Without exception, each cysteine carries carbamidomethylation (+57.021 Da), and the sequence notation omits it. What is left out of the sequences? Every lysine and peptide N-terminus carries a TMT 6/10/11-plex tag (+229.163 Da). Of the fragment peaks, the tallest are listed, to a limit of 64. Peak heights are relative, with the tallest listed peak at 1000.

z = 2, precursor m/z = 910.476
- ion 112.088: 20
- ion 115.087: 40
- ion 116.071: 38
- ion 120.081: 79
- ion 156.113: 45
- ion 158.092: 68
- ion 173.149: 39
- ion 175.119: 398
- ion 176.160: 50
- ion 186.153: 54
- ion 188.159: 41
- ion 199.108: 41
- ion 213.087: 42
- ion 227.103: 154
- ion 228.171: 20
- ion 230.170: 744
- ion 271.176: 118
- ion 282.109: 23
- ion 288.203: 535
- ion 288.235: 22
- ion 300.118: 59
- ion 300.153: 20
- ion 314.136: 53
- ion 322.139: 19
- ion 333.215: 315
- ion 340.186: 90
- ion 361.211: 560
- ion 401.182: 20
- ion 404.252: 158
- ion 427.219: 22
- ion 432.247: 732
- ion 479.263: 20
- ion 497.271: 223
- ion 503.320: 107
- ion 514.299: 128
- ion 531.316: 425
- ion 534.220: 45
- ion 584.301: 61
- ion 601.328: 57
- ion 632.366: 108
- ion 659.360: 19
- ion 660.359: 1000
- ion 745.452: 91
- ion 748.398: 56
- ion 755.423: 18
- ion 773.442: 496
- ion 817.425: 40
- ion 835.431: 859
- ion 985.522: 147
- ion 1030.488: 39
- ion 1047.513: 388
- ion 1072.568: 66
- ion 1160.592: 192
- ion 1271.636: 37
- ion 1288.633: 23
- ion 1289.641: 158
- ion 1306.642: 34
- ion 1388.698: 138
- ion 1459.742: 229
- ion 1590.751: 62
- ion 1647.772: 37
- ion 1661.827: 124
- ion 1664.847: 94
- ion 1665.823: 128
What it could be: {"MAVELPDSFSPELR": "99%"}
Modifications: only the fixed ones
Formula: C78[13C]4H131N18[15N]O25S
Cleavages seen: 11 of 13
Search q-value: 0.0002
Source protein: Beta-adrenergic receptor kinase 1 (GRK2, P25098)
Position in protein: 409-422
Organism: Homo sapiens
Precursor neutral mass: 1818.937 Da
Specificity: one end was not made by the enzyme
Residues whose order the peaks leave open: P6-D7, P11-E12
Peak annotations: b4 660.359; y7 835.431; intact tag 230.170; b2 432.247; b1 361.211; y2 288.203; b5 773.442; b3 531.316; y1 175.119; y9 1047.513; a1 333.215; y13 1459.742; y4-NH3 497.271; y10 1160.592; y11 1289.641; a2 404.252; int PE 227.103; b7 985.522; y12 1388.698; y4 514.299; y2-NH3 271.176; a4 632.366; a3 503.320; a5 745.452; int ELP 340.186; immonium F 120.081; y1-NH3 158.092; y5-NH3 584.301; int PDS 300.118; y5 601.328; y6 748.398; int SPE 314.136; int PDSFS 534.220; int PD 213.087; int PE-CO 199.108; y7-H2O 817.425; y9-NH3 1030.488; y11-H2O 1271.636; b10-H2O 1288.633; int PDS-H2O 282.109; int SPEL 427.219; int AVE 300.153; immonium R-NH3 112.088; int SFS 322.139

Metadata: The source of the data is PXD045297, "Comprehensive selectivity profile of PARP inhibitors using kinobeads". The material is from Homo sapiens. Sample conditions: material: lysate mix of HEK293, K-562, HepG2 cells and placenta; method: kinobeads pull-down, TMT labelled. The digesting enzyme was trypsin.